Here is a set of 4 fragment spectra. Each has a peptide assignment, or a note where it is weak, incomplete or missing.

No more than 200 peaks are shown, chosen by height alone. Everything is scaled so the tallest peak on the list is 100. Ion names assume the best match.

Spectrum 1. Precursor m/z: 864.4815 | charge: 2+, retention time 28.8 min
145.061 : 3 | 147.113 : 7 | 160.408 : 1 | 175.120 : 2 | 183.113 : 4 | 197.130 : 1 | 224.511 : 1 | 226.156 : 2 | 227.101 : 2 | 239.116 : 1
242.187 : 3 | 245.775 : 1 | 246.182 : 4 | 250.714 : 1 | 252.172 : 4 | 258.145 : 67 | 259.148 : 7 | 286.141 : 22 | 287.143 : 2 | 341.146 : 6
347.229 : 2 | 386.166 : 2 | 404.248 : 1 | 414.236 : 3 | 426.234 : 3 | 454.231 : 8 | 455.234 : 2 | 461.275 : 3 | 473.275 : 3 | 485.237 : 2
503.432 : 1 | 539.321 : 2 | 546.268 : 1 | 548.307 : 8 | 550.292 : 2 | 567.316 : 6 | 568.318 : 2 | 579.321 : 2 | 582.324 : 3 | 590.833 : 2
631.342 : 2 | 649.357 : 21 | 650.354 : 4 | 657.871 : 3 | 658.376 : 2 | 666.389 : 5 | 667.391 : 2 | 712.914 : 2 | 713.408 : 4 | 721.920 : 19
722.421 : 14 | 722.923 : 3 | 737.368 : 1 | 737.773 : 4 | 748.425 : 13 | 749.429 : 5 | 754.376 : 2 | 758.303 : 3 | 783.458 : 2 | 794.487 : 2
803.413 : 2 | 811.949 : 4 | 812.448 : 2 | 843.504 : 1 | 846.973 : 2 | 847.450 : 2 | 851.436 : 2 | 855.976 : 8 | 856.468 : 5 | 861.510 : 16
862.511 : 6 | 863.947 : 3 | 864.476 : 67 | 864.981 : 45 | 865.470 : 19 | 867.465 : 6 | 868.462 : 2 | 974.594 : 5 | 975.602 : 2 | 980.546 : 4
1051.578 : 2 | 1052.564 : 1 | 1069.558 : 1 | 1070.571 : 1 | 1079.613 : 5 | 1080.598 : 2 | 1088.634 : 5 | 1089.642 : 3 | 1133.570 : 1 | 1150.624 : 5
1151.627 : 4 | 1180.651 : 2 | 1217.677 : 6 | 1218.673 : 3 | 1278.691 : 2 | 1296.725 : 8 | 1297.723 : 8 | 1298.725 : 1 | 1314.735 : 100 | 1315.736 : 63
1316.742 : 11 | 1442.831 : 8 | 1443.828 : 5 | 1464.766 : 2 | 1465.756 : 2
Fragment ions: y1 +K at 147.113; y2 +V at 246.182; y3 +T at 347.229; y4 +G at 404.248; y5 +G at 461.275; y6 +S at 548.307; y7 +T at 649.357; y8 +V at 748.425; y9 +L at 861.510; y10 +I at 974.594; y11 +N at 1088.634; y12 +E at 1217.677; y13 +P at 1314.735; y13 2+ at 657.871; y14 +K at 1442.831; y14 2+ at 721.920; b2 +[Carbamidomethyl]-DL at 286.141; b3 +K at 414.236; b6 +PEN at 754.376; b7 +I at 867.465; b8 +L at 980.546; b9 +V at 1079.613; b10 +T at 1180.651; b10 2+ at 590.833; y7-H2O at 631.342; y9-H2O at 843.504; y13-H2O at 1296.725; y13-NH3 at 1297.723; y14-H2O 2+ at 712.914; y14-NH3 2+ at 713.408; b10-NH3 2+ at 582.324; b14-H2O at 1464.766; b14-NH3 at 1465.756; a1 at 145.061; a2 at 258.145; precursor-NH3 2+ at 855.976; int(KP) at 226.156; int(LK) at 242.187; int(PEN) at 341.146; int(PENI) at 454.231; int(PENIL) at 567.316; int(PENILV) at 666.389; a2 iso1 at 259.148; b2 iso1 at 287.143; int(PENI) iso1 at 455.234; int(PENIL) iso1 at 568.318; y13 2+ iso1 at 658.376; int(PENILV) iso1 at 667.391; y14 2+ iso1 at 722.421; y14 2+ iso2 at 722.923; y8 iso1 at 749.429; y9 iso1 at 862.511; b7 iso1 at 868.462; y10 iso1 at 975.602; y11 iso1 at 1089.642; y12 iso1 at 1218.673; y13-NH3 iso1 at 1298.725; y13 iso1 at 1315.736; y13 iso2 at 1316.742; y14 iso1 at 1443.828
Peptide candidates:
  [Carbamidomethyl]-DLKPENILVTSGGTVK (confidence 0.60)
  D[Carbamidomethyl]LKPENILVTSGGTVK (confidence 0.15)

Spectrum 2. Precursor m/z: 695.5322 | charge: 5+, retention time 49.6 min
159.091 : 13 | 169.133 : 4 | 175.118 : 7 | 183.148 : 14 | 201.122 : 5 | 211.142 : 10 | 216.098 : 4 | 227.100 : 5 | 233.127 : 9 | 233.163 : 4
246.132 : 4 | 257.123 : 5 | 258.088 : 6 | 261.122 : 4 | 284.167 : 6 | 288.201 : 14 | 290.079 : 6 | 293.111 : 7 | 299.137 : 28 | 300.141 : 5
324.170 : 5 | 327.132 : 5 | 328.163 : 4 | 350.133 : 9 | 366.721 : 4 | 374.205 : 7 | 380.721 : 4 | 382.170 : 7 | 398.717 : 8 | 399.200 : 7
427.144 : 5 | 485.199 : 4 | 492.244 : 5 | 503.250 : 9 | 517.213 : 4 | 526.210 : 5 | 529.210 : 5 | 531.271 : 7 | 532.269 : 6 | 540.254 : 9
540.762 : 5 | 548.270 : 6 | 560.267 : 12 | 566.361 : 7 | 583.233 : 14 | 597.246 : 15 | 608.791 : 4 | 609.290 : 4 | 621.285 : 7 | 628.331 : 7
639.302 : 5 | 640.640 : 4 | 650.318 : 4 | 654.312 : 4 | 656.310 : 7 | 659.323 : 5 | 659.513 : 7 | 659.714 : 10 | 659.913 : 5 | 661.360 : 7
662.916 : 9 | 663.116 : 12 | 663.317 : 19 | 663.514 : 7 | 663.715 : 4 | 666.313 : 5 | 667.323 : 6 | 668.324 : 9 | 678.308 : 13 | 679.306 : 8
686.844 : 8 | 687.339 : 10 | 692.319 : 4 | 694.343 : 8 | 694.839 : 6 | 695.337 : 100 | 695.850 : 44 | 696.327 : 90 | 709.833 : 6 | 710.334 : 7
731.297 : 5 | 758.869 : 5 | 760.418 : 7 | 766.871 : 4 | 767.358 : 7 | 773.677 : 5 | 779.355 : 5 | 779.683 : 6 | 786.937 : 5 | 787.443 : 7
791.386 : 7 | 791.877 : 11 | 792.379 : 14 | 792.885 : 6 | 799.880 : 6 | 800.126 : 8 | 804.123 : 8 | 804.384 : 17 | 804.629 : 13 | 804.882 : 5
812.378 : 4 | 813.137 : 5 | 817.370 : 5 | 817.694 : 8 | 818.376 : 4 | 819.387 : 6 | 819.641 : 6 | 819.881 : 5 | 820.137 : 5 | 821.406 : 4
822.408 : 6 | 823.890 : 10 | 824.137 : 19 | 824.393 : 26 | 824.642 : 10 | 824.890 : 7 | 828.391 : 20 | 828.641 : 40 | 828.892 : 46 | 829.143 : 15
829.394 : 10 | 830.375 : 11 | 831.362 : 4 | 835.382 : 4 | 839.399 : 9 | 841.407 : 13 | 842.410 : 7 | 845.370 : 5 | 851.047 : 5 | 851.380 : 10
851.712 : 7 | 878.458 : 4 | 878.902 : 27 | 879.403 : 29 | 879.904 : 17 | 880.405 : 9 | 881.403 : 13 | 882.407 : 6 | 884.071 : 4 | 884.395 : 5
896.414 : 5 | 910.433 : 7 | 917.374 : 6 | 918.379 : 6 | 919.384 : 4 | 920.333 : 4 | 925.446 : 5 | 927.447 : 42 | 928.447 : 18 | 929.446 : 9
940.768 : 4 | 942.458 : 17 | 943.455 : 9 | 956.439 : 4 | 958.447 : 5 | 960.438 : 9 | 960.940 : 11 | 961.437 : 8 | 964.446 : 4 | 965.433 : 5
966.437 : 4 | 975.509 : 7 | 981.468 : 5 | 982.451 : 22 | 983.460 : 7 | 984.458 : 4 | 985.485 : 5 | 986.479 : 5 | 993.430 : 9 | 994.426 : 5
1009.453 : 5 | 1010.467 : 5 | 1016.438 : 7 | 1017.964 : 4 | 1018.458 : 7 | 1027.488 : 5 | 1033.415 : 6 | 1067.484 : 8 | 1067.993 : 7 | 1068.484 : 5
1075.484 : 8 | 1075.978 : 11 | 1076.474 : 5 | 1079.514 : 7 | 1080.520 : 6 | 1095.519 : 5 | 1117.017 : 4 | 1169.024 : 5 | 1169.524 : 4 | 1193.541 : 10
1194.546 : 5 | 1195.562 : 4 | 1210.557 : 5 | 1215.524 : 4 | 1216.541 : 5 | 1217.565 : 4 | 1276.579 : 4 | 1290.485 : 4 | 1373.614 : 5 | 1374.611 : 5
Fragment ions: y1 +R at 175.118; y2 +L at 288.201; y6 at 841.407; y7 +T at 942.458; y8 +H at 1079.514; y8 2+ at 540.254; y9 2+ +H at 608.791; y12 2+ +KIW at 822.408; y14 3+ +M[Oxidation]E at 640.640; y15 2+ +D at 1017.964; y16 2+ +D at 1075.484; y17 3+ +W at 779.355; y18 3+ +N at 817.370; y19 3+ +T at 851.047; y26 5+ at 662.916; b2 +YP at 261.122; b3 +I at 374.205; b4 +E at 503.250; b14 2+ at 851.380; b22 3+ at 927.447; y6-NH3 at 824.393; y7-NH3 at 925.446; y15-NH3 2+ at 1009.453; y18-H2O 2+ at 1216.541; b11-NH3 2+ at 654.312; b17-H2O 2+ at 1027.488; a2 at 233.127; Imm-W at 159.091; y9 2+ iso1 at 609.290; y26 5+ iso1 at 663.116; y26 5+ iso2 at 663.317; y26 5+ iso3 at 663.514; y17 3+ iso1 at 779.683; y6 iso1 at 842.410; y7 iso1 at 943.455; y15 2+ iso1 at 1018.458; y16 2+ iso1 at 1075.978; y16 2+ iso2 at 1076.474; y8 iso1 at 1080.520
Peptide candidates:
  YPIEHGIITNWDDM[Oxidation]EKIWHHTFYNELR (confidence 0.20)
  YPIEHGIITNWDDMEKIW[Oxidation]HHTFYNELR (confidence 0.05)

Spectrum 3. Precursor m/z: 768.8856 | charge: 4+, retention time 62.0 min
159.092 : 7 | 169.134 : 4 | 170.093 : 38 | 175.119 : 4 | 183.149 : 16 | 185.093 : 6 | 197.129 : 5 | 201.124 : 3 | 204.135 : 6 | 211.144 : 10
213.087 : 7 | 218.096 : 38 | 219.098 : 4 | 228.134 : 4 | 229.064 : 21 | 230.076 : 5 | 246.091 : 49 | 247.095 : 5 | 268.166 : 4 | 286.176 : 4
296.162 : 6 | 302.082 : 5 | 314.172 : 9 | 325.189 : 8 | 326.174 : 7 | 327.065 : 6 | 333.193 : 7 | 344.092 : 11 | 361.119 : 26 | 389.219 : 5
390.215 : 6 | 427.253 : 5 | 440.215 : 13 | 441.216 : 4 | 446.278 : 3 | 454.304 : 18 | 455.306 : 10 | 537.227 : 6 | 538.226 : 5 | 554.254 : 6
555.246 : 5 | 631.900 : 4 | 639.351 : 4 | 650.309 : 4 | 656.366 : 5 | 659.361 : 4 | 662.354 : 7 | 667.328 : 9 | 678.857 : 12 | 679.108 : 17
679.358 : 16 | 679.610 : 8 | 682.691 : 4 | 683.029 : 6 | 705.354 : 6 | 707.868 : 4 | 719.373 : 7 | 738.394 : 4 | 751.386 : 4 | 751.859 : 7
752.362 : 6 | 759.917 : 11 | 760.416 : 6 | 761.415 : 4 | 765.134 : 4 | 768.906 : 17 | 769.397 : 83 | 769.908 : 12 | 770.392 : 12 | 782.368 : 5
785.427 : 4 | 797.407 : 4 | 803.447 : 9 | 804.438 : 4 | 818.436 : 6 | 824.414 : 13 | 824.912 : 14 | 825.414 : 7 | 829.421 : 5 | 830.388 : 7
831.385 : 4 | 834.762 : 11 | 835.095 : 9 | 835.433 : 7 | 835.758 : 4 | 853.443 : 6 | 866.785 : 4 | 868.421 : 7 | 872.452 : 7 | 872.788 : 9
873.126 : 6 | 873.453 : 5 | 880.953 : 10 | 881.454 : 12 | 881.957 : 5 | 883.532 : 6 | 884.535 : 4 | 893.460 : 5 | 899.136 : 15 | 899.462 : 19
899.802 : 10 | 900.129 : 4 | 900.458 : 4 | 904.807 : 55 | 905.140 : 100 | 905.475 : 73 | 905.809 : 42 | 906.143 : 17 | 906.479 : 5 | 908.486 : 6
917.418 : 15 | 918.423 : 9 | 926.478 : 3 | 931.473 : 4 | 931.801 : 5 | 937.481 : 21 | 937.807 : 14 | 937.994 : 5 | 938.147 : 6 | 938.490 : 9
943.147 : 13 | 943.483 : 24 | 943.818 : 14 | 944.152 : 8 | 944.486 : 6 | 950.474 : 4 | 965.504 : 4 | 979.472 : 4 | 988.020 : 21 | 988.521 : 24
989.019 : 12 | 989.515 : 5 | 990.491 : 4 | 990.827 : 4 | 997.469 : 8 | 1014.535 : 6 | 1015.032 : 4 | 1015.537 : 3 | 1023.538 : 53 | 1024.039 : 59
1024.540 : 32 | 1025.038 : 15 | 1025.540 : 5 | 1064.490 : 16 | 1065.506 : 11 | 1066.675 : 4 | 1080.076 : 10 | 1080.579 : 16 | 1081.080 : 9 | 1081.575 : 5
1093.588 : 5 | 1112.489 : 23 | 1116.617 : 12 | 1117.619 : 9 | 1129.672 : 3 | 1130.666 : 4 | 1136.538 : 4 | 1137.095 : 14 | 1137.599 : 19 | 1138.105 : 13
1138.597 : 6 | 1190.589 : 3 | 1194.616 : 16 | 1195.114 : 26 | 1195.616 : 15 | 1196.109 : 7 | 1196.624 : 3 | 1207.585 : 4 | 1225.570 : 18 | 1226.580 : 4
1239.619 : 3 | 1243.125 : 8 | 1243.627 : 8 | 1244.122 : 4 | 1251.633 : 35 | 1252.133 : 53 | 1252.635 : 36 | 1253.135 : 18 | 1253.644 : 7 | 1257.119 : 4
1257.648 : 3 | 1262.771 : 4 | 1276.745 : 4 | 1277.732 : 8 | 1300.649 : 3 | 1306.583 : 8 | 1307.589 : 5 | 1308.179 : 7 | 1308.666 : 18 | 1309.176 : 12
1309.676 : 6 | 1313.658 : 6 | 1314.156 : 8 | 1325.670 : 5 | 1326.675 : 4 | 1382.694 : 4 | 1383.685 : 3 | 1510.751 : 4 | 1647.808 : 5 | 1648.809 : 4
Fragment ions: y2 +WK at 333.193; y3 +L at 446.278; y5 +SE[Carbamidomethyl] at 719.373; y6 +V at 818.436; y7 +F at 965.504; y11 at 1382.694; y12 +Q at 1510.751; y13 +H at 1647.808; y13 2+ at 824.414; y14 2+ +L at 880.953; y15 2+ +L at 937.481; y16 2+ +T at 988.020; y17 2+ +A at 1023.538; y17 3+ at 682.691; y18 2+ +I at 1080.076; y19 2+ +N at 1137.095; y20 2+ +D at 1194.616; y21 2+ +N at 1251.633; y21 3+ at 834.762; y22 2+ +L at 1308.179; y22 3+ at 872.452; y23 3+ +P at 904.807; y23 4+ at 678.857; y24 3+ +D at 943.147; b2 +NM at 246.091; b3 +D at 361.119; y17-H2O 2+ at 1014.535; y21-NH3 2+ at 1243.125; b2-NH3 at 229.064; b3-NH3 at 344.092; a2 at 218.096; int(PL-CO) at 183.149; int(DP-CO) at 185.093; int(PL) at 211.144; int(DP) at 213.087; int(LN) at 228.134; int(ND) at 230.076; int(IAT-H2O) at 268.166; int(IAT) at 286.176; int(PLN) at 325.189; int(DPL) at 326.174; int(DPLN) at 440.215; int(PLNDN) at 554.254; Imm-W at 159.092; a2 iso1 at 219.098; b2 iso1 at 247.095; int(DPLN) iso1 at 441.216; y23 4+ iso1 at 679.108; y23 4+ iso2 at 679.358; y23 4+ iso3 at 679.610; y17 3+ iso1 at 683.029; y13 2+ iso1 at 824.912; y13 2+ iso2 at 825.414; y21 3+ iso1 at 835.095; y21 3+ iso2 at 835.433; y22 3+ iso1 at 872.788; y22 3+ iso2 at 873.126; y22 3+ iso3 at 873.453; y14 2+ iso1 at 881.454; y14 2+ iso2 at 881.957; y23 3+ iso1 at 905.140; y23 3+ iso2 at 905.475; y23 3+ iso3 at 905.809; y24 3+ iso1 at 943.483; y24 3+ iso2 at 943.818; y24 3+ iso3 at 944.152; y16 2+ iso1 at 988.521; y16 2+ iso2 at 989.019; y16 2+ iso3 at 989.515; y17-H2O 2+ iso1 at 1015.032; y17-H2O 2+ iso2 at 1015.537; y17 2+ iso1 at 1024.039; y17 2+ iso2 at 1024.540; y17 2+ iso3 at 1025.038; y18 2+ iso1 at 1080.579; y18 2+ iso2 at 1081.080; y18 2+ iso3 at 1081.575; y19 2+ iso1 at 1137.599; y19 2+ iso2 at 1138.105; y19 2+ iso3 at 1138.597; y20 2+ iso1 at 1195.114; y20 2+ iso2 at 1195.616; y20 2+ iso3 at 1196.109; y21-NH3 2+ iso1 at 1243.627; y21-NH3 2+ iso2 at 1244.122; y21 2+ iso1 at 1252.133; y21 2+ iso2 at 1252.635; y21 2+ iso3 at 1253.135; y13 iso1 at 1648.809
Peptide candidates:
  NMDPLNDNIATLLHQSSDKFVSE[Carbamidomethyl]LWK (confidence 0.40)
  NMDPLNDNIATLLHQSSDKFVSELWK[Carbamidomethyl] (confidence 0.20)

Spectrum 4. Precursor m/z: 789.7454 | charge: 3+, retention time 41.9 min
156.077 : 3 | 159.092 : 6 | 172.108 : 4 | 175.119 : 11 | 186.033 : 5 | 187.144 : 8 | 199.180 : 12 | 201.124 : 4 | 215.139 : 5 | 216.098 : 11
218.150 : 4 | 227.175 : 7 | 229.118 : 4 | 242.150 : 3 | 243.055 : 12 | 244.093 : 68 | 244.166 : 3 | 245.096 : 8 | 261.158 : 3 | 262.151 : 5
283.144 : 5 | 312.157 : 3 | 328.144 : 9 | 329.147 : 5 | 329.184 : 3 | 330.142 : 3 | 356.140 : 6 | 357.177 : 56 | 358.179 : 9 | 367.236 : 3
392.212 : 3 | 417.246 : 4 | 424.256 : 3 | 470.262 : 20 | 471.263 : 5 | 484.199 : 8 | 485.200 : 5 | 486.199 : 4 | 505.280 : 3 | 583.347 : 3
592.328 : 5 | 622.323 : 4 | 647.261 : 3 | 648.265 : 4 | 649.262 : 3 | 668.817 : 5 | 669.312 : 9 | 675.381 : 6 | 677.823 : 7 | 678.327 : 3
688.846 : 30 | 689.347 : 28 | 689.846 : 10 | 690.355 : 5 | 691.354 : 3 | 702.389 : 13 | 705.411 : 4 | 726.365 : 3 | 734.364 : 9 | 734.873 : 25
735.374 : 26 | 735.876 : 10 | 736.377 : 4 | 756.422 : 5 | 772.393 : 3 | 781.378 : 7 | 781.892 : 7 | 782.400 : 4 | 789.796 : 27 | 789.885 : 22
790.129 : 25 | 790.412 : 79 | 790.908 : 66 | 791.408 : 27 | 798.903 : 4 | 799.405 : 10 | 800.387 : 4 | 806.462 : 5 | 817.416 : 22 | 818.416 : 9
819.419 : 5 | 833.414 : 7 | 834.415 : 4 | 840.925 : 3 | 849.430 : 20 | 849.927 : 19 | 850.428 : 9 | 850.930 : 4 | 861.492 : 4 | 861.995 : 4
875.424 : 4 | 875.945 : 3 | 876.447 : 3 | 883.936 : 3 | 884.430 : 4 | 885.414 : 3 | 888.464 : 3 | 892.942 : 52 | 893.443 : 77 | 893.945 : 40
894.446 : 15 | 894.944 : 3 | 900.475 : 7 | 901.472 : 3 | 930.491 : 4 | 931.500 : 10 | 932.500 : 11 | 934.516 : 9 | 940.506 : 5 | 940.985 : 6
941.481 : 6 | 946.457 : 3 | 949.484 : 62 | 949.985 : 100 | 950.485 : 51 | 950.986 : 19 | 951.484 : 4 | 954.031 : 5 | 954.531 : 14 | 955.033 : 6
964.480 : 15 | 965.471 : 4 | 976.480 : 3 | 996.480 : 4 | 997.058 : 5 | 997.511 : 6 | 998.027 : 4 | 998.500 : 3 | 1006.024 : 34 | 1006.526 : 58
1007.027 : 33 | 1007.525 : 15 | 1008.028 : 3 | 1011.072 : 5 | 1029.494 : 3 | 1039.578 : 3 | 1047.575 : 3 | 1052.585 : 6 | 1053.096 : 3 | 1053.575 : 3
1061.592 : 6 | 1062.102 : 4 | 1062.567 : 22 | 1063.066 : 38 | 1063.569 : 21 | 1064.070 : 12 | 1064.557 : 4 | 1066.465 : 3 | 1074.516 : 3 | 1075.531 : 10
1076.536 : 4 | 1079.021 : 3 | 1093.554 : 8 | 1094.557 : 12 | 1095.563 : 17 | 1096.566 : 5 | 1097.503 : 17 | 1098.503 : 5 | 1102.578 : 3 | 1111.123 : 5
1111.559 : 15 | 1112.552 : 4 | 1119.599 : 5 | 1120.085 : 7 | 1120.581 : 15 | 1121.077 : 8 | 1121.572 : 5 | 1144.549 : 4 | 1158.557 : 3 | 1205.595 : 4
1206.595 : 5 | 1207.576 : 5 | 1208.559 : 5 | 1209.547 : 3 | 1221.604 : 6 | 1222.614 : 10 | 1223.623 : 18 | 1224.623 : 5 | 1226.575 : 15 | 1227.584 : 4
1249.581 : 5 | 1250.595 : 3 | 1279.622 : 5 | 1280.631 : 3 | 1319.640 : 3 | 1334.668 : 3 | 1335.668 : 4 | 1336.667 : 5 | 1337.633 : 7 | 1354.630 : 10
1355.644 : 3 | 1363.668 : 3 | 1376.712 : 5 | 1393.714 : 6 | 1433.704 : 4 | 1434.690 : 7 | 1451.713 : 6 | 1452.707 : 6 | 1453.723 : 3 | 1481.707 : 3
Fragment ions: y1 +R at 175.119; y3 +LE at 417.246; y6 +PLE at 756.422; y8 +GS at 900.475; y10 +EE at 1158.557; y13 2+ +PGR at 734.873; y14 2+ +Q at 798.903; y15 2+ +T at 849.430; y16 2+ +S at 892.942; y17 2+ +L at 949.484; y18 2+ +L at 1006.024; y19 2+ +L at 1062.567; b2 +AD[Carbamidomethyl] at 244.093; b3 +L at 357.177; b4 +L at 470.262; b5 +L at 583.347; y13-NH3 at 1451.713; y13-NH3 2+ at 726.365; y16-H2O 2+ at 883.936; y16-NH3 2+ at 884.430; y18-NH3 2+ at 997.511; a2 at 216.098; a3 at 329.184; b2 iso1 at 245.096; b3 iso1 at 358.179; b4 iso1 at 471.263; y13 2+ iso1 at 735.374; y13 2+ iso2 at 735.876; y13 2+ iso3 at 736.377; y15 2+ iso1 at 849.927; y15 2+ iso2 at 850.428; y15 2+ iso3 at 850.930; y16 2+ iso1 at 893.443; y16 2+ iso2 at 893.945; y16 2+ iso3 at 894.446; y8 iso1 at 901.472; y17 2+ iso1 at 949.985; y17 2+ iso2 at 950.485; y17 2+ iso3 at 950.986; y18 2+ iso1 at 1006.526; y18 2+ iso2 at 1007.027; y18 2+ iso3 at 1007.525; y19 2+ iso1 at 1063.066; y19 2+ iso2 at 1063.569; y19 2+ iso3 at 1064.070; y13-NH3 iso1 at 1452.707; y13-NH3 iso2 at 1453.723
Peptide candidates:
  AD[Carbamidomethyl]LLLSTQPGREEGSPLELER (confidence 0.50)
  [Carbamidomethyl]-ADLLLSTQPGREEGSPLELER (confidence 0.35)

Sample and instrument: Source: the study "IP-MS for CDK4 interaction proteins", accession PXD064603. Biological source: Homo sapiens. Sample conditions: strain: HEK-293T; material: cells; genotype: Flag-CDK4 overexpression; treatment: anti-Flag immunoprecipitation; time: 48 h after transfection; extract: Flag M2-agarose pull-down, SDS-PAGE. Protein cleavage by trypsin. Instrument and fragmentation method: Orbitrap Fusion Lumos, HCD.